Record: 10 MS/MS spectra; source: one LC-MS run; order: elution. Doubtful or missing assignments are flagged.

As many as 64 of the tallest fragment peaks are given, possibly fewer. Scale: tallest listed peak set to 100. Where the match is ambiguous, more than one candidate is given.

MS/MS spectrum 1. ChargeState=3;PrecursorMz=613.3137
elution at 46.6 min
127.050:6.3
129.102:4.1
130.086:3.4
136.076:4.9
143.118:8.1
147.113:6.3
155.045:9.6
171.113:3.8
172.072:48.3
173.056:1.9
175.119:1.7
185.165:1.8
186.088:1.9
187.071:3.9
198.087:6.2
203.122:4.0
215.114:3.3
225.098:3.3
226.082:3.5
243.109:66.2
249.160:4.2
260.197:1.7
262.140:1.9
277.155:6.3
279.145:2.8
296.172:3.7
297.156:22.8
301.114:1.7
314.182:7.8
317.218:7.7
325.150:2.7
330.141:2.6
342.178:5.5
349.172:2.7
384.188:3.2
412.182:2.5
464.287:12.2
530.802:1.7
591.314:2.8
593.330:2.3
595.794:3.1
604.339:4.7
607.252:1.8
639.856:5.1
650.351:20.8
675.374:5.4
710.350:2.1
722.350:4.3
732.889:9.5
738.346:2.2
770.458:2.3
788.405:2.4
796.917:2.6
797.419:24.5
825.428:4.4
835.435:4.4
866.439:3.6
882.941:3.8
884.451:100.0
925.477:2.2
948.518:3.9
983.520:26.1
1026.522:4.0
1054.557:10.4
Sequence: AN[Deamidated]GQDAAFIDRLTLSDK selected as M+2
Chance of being right: 0.85
Close rivals: something unlisted (0.15)
Explained intensity: 17%
Protein: Gamma-glutamyl phosphate reductase (proA, Q0K710)
Position in protein: 63-79
Organism: Cupriavidus necator
Stretches of unproven order: I9-L14
Assignments: y1-H2O (129.102) | y1-NH3 (130.086) | y1 (147.113) | b2 (187.071) | b3-H2O (226.082) | y2 (262.140) | y3 (349.172) | y9 2+ (530.802) | y10 2+ (604.339) | y11 2+ (639.856) | y12 2+ (675.374) | y13 2+ (732.889) | y14-NH3 2+ (788.405) | y14 2+ (796.917) | y14 2+ isotope (797.419) | y15 2+ (825.428) | y16 2+ (882.941)

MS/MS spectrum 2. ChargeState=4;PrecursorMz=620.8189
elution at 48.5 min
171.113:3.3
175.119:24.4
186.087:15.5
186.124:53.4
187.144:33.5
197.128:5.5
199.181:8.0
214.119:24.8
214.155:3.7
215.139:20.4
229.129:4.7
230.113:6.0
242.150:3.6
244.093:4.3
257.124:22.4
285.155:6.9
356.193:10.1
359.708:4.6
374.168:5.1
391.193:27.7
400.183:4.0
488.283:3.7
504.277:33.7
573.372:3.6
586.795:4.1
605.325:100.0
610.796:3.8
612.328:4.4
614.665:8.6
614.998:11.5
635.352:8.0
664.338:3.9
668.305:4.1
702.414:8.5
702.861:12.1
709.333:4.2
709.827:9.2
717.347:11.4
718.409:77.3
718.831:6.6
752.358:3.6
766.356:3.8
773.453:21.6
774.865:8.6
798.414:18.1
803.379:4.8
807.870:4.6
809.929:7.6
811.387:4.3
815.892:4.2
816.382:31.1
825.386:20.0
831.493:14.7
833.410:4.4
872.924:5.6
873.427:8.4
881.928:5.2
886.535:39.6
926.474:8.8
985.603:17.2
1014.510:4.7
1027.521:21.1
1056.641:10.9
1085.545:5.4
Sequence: NVADGIAHVHASFNN[Deamidated]TIITITDR
Chance of being right: 0.75
Close rivals: NVADGIAHVHASFN[Deamidated]NTIITITDR (0.20)
The peaks do not settle the modification site.
Protein: Small ribosomal subunit protein uS11 (rpsK, Q0K643)
Position in protein: 18-40
Organism: Cupriavidus necator
Assignments under the best match: internal VA (171.113) | y1 (175.119) | a2 (186.124) | internal TI-CO (187.144) | internal TI-H2O (197.128) | b2 (214.119) | internal TI (215.139) | internal GIA (242.150) | internal ADG (244.093) | b3 (285.155) | y6 2+ (359.708) | y3-NH3 (374.168) | y3 (391.193) | b4 (400.183) | y4 (504.277) | b12 2+ (586.795) | y5 (605.325) | b14 2+ (717.347) | y6 (718.409) | b15-NH3 2+ (766.356) | b15 2+ (774.865) | b16-H2O 2+ (816.382) | b16 2+ (825.386) | y7 (831.493) | b17-H2O 2+ (872.924) | b17-H2O 2+ isotope (873.427) | b17 2+ (881.928) | b10 (1014.510) | b11 (1085.545)

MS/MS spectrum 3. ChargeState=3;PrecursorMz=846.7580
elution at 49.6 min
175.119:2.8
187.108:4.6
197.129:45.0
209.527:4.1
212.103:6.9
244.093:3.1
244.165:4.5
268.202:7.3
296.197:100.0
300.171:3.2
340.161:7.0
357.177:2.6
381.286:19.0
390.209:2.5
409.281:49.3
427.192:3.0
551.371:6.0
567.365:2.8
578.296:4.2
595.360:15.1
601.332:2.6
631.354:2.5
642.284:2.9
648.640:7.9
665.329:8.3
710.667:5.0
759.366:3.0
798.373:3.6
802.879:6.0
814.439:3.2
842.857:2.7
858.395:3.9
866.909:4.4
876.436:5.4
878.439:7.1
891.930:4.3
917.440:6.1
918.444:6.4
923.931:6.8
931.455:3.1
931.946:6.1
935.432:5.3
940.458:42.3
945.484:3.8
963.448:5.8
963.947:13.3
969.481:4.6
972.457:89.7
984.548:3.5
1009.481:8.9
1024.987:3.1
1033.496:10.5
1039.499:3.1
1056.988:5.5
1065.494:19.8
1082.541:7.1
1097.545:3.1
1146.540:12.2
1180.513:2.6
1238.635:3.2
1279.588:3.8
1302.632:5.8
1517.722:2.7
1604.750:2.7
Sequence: [Delta:H(2)C(2)]-LGVLWPNQSSQGVHMNVSGGGM[Oxidation]LK
Chance of being right: 0.90
Explained intensity: 85%
Protein: ABC-type transporter, periplasmic component: FeTfamily (H16_A0759, Q0KDL4)
Position in protein: 245-268
Organism: Cupriavidus necator
Stretches of unproven order: L1-G2, S10-Q11, G12-V13, N16-V17, G19-K24
Assignments: internal VS (187.108) | b2 (197.129) | internal PN (212.103) | a3 (268.202) | b3 (296.197) | internal LW (300.171) | internal PNQ (340.161) | a4 (381.286) | y3-NH3 (390.209) | b4 (409.281) | internal PNQS (427.192) | a5 (567.365) | y6 (578.296) | b5 (595.360) | y7-CH4SO (601.332) | internal PNQSSQ (642.284) | y7 (665.329) | y15 2+ (759.366) | y16 2+ (802.879) | y9-CH4SO (814.439) | y17-NH3 2+ (858.395) | y17 2+ (866.909) | y9 (878.439) | y18-CH4SO 2+ (891.930) | y18 2+ (923.931) | y19-CH4SO 2+ (940.458) | y10-CH4SO (945.484) | y19-H2O 2+ (963.448) | y19-NH3 2+ (963.947) | y19 2+ (972.457) | y10 (1009.481) | y20-CH4SO 2+ (1033.496) | y20-NH3 2+ (1056.988) | y20 2+ (1065.494) | y11-CH4SO (1082.541) | y11 (1146.540) | y13-CH4SO (1238.635) | y13 (1302.632) | y15 (1517.722) | y16 (1604.750)

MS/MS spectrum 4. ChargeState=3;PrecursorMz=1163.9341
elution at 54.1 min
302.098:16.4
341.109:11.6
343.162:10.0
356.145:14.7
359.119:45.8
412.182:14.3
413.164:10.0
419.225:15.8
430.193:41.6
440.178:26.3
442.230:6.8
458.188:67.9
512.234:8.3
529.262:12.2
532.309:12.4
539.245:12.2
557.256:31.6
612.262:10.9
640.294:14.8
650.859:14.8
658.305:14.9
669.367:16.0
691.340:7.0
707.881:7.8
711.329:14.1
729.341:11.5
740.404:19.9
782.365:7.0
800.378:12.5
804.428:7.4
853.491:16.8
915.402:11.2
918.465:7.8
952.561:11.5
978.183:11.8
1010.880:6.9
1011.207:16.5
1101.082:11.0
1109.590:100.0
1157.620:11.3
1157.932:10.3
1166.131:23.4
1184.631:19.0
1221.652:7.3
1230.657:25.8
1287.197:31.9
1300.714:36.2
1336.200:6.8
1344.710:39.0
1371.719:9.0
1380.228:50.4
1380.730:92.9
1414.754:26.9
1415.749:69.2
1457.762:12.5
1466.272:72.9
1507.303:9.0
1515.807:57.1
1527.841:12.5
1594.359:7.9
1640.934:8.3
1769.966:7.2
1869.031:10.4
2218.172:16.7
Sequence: DGEGVVTAADIELPHDVEIINPNHVIAHLSAGGK selected as M+2
Chance of being right: 0.99
Explained intensity: 89%
Protein: DNA-directed RNA polymerase subunit alpha (rpoA, Q0K645)
Position in protein: 102-135
Organism: Cupriavidus necator
Stretches of unproven order: D1-E3, P14-D16, P22-H24, S30-K34
Assignments: b3 (302.098) | b4-H2O (341.109) | internal GEGV (343.162) | b4 (359.119) | y5 (419.225) | a5 (430.193) | b5-H2O (440.178) | b5 (458.188) | a6 (529.262) | y6 (532.309) | b6-H2O (539.245) | b6 (557.256) | b7-H2O (640.294) | y13 2+ (650.859) | b7 (658.305) | y7 (669.367) | internal PHDVEI (691.340) | y14 2+ (707.881) | b8-H2O (711.329) | b8 (729.341) | y8 (740.404) | b9-H2O (782.365) | b9 (800.378) | y9 (853.491) | b10 (915.402) | y10 (952.561) | y21-NH3 2+ (1101.082) | y21 2+ (1109.590) | y22-NH3 2+ (1157.620) | y22 2+ (1166.131) | y23-H2O 2+ (1221.652) | y23 2+ (1230.657) | y24 2+ (1287.197) | y13 (1300.714) | y25-NH3 2+ (1336.200) | y25 2+ (1344.710) | y26-NH3 2+ (1371.719) | y26 2+ (1380.228) | y26 2+ isotope (1380.730) | y14 (1414.754) | y27 2+ (1415.749) | y28-NH3 2+ (1457.762) | y28 2+ (1466.272) | y29-NH3 2+ (1507.303) | y29 2+ (1515.807) | y15 (1527.841) | y16 (1640.934) | y17 (1769.966) | y18 (1869.031) | y21 (2218.172)

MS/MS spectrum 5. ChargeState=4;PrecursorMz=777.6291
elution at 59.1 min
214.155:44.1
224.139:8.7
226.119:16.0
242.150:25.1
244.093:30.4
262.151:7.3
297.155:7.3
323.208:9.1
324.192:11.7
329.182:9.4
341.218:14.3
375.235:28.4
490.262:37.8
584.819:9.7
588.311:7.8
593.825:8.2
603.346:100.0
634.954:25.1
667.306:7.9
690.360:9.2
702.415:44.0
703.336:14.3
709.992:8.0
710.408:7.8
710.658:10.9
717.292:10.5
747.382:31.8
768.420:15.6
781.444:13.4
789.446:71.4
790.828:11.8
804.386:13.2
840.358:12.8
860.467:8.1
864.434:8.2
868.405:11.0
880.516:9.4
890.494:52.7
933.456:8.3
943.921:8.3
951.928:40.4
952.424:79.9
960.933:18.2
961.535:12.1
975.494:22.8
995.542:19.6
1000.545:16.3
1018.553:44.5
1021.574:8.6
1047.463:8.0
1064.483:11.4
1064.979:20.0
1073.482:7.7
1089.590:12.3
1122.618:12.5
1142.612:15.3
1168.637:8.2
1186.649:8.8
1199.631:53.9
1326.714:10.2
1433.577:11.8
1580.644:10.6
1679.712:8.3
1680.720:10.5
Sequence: QIVFSSFDMHLHTDFDPAGATSVLDLSR selected as M+1
Chance of being right: 0.90
Explained intensity: 62%
Protein: oligopeptidase A (dcp, Q0KBW6)
Position in protein: 560-587
Organism: Cupriavidus necator
Stretches of unproven order: Q1-I2, F4-D16, S27-R28
Assignments: a2 (214.155) | b2-H2O (224.139) | internal PAG (226.119) | b2 (242.150) | y2 (262.151) | internal PAGA (297.155) | b3-H2O (323.208) | b3-NH3 (324.192) | b3 (341.218) | y3 (375.235) | y4 (490.262) | y12-H2O 2+ (584.819) | y12 2+ (593.825) | y5 (603.346) | y6 (702.415) | y7 (789.446) | y8 (890.494) | b16-H2O 2+ (951.928) | b16-NH3 2+ (952.424) | b16 2+ (960.933) | y9 (961.535) | y10-H2O (1000.545) | y10 (1018.553) | b19-H2O 2+ (1064.483) | b19-NH3 2+ (1064.979) | b19 2+ (1073.482) | y11 (1089.590) | y12-H2O (1168.637) | y12 (1186.649)

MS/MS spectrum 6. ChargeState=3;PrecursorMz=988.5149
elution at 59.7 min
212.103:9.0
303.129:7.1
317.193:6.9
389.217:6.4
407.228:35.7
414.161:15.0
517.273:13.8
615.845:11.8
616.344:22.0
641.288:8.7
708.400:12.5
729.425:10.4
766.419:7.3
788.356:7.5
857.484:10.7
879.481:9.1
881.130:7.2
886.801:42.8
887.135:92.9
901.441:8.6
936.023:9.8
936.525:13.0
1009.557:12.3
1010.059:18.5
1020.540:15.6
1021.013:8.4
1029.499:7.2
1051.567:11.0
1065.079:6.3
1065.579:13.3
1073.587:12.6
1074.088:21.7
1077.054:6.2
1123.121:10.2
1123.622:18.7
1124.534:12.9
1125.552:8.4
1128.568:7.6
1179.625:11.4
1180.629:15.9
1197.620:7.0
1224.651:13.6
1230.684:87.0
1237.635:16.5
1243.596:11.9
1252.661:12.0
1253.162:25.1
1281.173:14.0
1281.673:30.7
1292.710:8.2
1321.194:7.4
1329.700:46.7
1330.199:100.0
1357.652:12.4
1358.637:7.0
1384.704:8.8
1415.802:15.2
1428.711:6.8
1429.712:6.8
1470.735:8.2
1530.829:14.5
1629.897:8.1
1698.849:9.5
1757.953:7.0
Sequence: TSNPGGSDVQFLQVDGKPLYQLVAEAAR selected as M+3
Chance of being right: 0.99
Explained intensity: 76%
Protein: Orotidine 5'-phosphate decarboxylase (pyrF, Q0K6Y9)
Position in protein: 147-174
Organism: Cupriavidus necator
Stretches of unproven order: T1-N3, G6-S7, G16-K17, P18-L19, A24-E25, A26-R28
Assignments: internal PGG (212.103) | b3 (303.129) | y3 (317.193) | internal QFL (389.217) | internal PGGSD (414.161) | y5 (517.273) | y11 2+ (615.845) | y6 (616.344) | y13 2+ (708.400) | y7 (729.425) | y8 (857.484) | y16 2+ (879.481) | y25 3+ (886.801) | y25 3+ isotope (887.135) | y17 2+ (936.023) | y17 2+ isotope (936.525) | y18 2+ (1009.557) | y18 2+ isotope (1010.059) | y9 (1020.540) | y19-NH3 2+ (1065.079) | y19-NH3 2+ isotope (1065.579) | y19 2+ (1073.587) | y19 2+ isotope (1074.088) | y20 2+ (1123.121) | y20 2+ isotope (1123.622) | y21 2+ (1180.629) | y11 (1230.684) | y23 2+ (1252.661) | y23 2+ isotope (1253.162) | y24 2+ (1281.173) | y24 2+ isotope (1281.673) | y25-NH3 2+ (1321.194) | y25 2+ (1329.700) | y25 2+ isotope (1330.199) | b27-H2O 2+ (1384.704) | y13 (1415.802) | y14 (1530.829) | y15 (1629.897) | y16 (1757.953)

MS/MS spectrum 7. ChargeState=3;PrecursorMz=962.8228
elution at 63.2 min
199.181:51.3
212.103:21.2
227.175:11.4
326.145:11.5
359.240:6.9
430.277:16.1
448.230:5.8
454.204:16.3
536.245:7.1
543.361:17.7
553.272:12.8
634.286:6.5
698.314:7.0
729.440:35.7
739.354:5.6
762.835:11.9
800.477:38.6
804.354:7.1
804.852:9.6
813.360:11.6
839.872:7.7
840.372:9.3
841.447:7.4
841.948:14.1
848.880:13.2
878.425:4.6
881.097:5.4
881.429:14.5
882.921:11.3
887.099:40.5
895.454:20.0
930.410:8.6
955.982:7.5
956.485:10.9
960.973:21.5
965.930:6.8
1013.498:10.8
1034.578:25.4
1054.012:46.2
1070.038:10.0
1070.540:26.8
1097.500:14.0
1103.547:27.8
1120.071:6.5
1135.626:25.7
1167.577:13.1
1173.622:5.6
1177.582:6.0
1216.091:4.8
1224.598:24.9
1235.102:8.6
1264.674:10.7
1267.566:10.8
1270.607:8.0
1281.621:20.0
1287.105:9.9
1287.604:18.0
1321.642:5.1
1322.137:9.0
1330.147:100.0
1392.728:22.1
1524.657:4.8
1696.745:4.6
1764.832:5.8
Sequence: LIPNNQVWRPC[Carbamidomethyl]DGAETAYAWLAALR selected as M+1
Chance of being right: 0.99
Explained intensity: 67%
Protein: Transketolase, chromosomal (cbbTC, P21725)
Position in protein: 490-514
Organism: Cupriavidus necator
Stretches of unproven order: P10-D12, G13-A14, A17-Y18, A23-R25
Assignments: a2 (199.181) | internal PN (212.103) | b2 (227.175) | internal PNN (326.145) | y3 (359.240) | y4 (430.277) | internal PNNQ (454.204) | y5 (543.361) | internal PNNQV (553.272) | y6 (729.440) | internal PNNQVW (739.354) | y7 (800.477) | y16 2+ (882.921) | y23 3+ (887.099) | precursor-H2O 3+ (956.485) | y17 2+ (960.973) | y9 (1034.578) | y18 2+ (1054.012) | y19 2+ (1103.547) | y10 (1135.626) | y20 2+ (1167.577) | y21-NH3 2+ (1216.091) | y21 2+ (1224.598) | y11 (1264.674) | y22 2+ (1281.621) | y23-NH3 2+ (1321.642) | y23-NH3 2+ isotope (1322.137) | y23 2+ (1330.147) | y13 (1392.728) | y16 (1764.832)

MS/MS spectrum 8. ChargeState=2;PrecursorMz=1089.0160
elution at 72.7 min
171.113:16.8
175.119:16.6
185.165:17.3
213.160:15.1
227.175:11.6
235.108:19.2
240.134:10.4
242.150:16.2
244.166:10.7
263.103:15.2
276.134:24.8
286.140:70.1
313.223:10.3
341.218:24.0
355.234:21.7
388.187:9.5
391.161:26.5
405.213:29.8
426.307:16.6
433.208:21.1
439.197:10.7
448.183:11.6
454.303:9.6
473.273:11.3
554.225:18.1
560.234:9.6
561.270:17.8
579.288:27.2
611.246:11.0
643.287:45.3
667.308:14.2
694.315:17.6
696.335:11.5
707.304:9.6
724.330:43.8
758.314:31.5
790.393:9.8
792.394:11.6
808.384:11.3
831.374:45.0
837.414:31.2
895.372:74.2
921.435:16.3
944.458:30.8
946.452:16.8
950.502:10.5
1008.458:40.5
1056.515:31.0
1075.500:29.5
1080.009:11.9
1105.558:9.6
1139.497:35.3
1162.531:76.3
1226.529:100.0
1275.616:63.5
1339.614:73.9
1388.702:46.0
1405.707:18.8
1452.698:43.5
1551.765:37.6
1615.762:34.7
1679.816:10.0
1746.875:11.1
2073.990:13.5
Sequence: GIDFQYLLSMIHDSFM[Oxidation]SR selected as M+1
Chance of being right: 0.99
Explained intensity: 80%
Protein: Phosphoribulokinase, plasmid (cfxP, P19924)
Position in protein: 240-257
Organism: Cupriavidus necator
Stretches of unproven order: G1-I2, S14-S17
Assignments: b2 (171.113) | y1 (175.119) | internal LL (227.175) | internal SF (235.108) | internal DF (263.103) | internal FQ (276.134) | b3 (286.140) | internal DFQ (391.161) | a4 (405.213) | b4 (433.208) | internal FQY (439.197) | internal DFQY (554.225) | b5 (561.270) | y5-CH4SO (579.288) | y5 (643.287) | y6-CH4SO (694.315) | a6 (696.335) | b6-NH3 (707.304) | b6 (724.330) | y6 (758.314) | y13 2+ (808.384) | y7-CH4SO (831.374) | b7 (837.414) | y7 (895.372) | y8-CH4SO (944.458) | b8 (950.502) | y8 (1008.458) | precursor-CH4SO 2+ (1056.515) | y9-CH4SO (1075.500) | precursor-NH3 2+ (1080.009) | y9 (1139.497) | y10-CH4SO (1162.531) | y10 (1226.529) | y11-CH4SO (1275.616) | y11 (1339.614) | y12-CH4SO (1388.702) | y12 (1452.698) | y13-CH4SO (1551.765) | y13 (1615.762) | y14-CH4SO (1679.816)

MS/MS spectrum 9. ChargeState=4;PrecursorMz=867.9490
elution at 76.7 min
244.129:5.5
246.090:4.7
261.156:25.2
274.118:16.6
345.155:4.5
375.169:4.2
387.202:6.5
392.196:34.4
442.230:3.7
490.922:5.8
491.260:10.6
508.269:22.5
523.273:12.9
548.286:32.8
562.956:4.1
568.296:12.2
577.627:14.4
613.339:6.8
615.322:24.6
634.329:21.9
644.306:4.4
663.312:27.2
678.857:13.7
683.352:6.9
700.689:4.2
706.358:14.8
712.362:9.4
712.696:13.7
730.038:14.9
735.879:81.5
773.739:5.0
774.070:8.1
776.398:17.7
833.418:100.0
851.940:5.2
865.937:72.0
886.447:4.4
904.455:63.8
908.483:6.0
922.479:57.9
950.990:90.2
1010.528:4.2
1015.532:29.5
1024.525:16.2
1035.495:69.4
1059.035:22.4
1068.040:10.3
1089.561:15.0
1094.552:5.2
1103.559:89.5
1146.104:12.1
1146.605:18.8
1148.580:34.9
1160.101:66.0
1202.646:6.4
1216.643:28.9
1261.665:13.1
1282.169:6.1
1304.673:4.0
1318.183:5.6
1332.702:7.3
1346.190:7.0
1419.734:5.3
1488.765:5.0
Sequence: RIETRFPDPLMNPYLGFSALLMAGLDGVMNK selected as M+2
Chance of being right: 0.99
Explained intensity: 88%
Protein: Glutamine synthetase (glnA1, Q0K990)
Position in protein: 358-388
Organism: Cupriavidus necator
Stretches of unproven order: R1-D8, P9-L10, N30-K31
Assignments: y2-NH3 (244.129) | internal MN (246.090) | y2 (261.156) | y3-NH3 (375.169) | y3 (392.196) | b12 3+ (490.922) | y4 (491.260) | b8 2+ (508.269) | b13 3+ (523.273) | y5 (548.286) | b14 3+ (577.627) | b10 2+ (613.339) | b15 3+ (615.322) | b16 3+ (634.329) | y6 (663.312) | b11 2+ (678.857) | b17 3+ (683.352) | b18 3+ (712.362) | b18 3+ isotope (712.696) | b12 2+ (735.879) | b20 3+ (773.739) | b20 3+ isotope (774.070) | y7 (776.398) | y8 (833.418) | b14 2+ (865.937) | y9-H2O (886.447) | y9 (904.455) | b15 2+ (922.479) | b16 2+ (950.990) | b8 (1015.532) | b17 2+ (1024.525) | y10 (1035.495) | b18-H2O 2+ (1059.035) | b18 2+ (1068.040) | b19 2+ (1103.559) | y11 (1148.580) | b20 2+ (1160.101) | b21 2+ (1216.643) | y12 (1261.665) | b22 2+ (1282.169) | y13 (1332.702) | b24 2+ (1346.190) | y14 (1419.734) | b27 2+ (1488.765)

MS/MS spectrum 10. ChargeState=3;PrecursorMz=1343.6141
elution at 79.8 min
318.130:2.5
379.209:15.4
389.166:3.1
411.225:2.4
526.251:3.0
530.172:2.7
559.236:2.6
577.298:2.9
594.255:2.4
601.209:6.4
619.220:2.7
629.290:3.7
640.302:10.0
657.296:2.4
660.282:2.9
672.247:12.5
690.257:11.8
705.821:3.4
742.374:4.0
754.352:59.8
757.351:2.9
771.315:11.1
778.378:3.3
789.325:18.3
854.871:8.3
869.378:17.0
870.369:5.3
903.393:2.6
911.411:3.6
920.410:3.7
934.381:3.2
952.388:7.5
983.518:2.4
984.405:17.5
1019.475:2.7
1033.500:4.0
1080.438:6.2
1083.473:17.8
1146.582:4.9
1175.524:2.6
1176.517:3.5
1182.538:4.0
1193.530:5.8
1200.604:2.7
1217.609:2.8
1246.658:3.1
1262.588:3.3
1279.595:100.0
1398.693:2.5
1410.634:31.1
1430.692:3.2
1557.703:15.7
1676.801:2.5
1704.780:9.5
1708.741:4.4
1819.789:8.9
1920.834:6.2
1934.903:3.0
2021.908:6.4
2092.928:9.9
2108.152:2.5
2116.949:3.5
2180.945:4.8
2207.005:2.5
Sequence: ETSDDAAVYQLNDSQALIATTDFFMPVVDDPYDFGR selected as M+2
Chance of being right: 0.99
Explained intensity: 82%
Protein: Selenide, water dikinase (selD, Q0K4H9)
Position in protein: 50-85
Organism: Cupriavidus necator
Stretches of unproven order: E1-S3, D4-A6, N12-A16, Y32-D33, F34-R36
Assignments: b3 (318.130) | y3 (379.209) | internal ATTD (389.166) | internal PVVD (411.225) | internal PVVDD (526.251) | b5-H2O (530.172) | b6-H2O (601.209) | b6 (619.220) | y11 2+ (640.302) | y5 (657.296) | b7-H2O (672.247) | b7 (690.257) | y12 2+ (705.821) | y6 (754.352) | b8-H2O (771.315) | b8 (789.325) | y7 (869.378) | b9-H2O (934.381) | b9 (952.388) | y8 (984.405) | b10 (1080.438) | y9 (1083.473) | b11-H2O (1175.524) | y10 (1182.538) | b11 (1193.530) | y11 (1279.595) | y12 (1410.634) | y13 (1557.703) | y14 (1704.780) | b16 (1708.741) | y15 (1819.789) | y16 (1920.834) | b18 (1934.903) | y17 (2021.908) | y18 (2092.928)

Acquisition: Sampled organism(s): Cupriavidus necator H16. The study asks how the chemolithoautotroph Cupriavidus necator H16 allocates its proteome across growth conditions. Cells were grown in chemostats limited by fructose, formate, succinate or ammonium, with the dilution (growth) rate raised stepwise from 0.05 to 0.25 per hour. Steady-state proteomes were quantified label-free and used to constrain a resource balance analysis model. Bead-beating lysis in urea/TEAB, DTT reduction, chloroacetamide alkylation, Lys-C and trypsin digestion, SPE cleanup; nanoLC C18 (50 cm) 90 min gradient on Q Exactive HF, data-dependent top-8 acquisition, label-free. The sample: strain: H16 (DSM 428); genome: GCA_000009285.2; material: whole cells; setting: chemostat steady state; medium: minimal medium, ammonium limitation (fructose carbon source); dilution rate: 0.20 per hour. enzyme=trypsin. For these measurements the instrument was Q Exactive HF and fragmentation was done by HCD.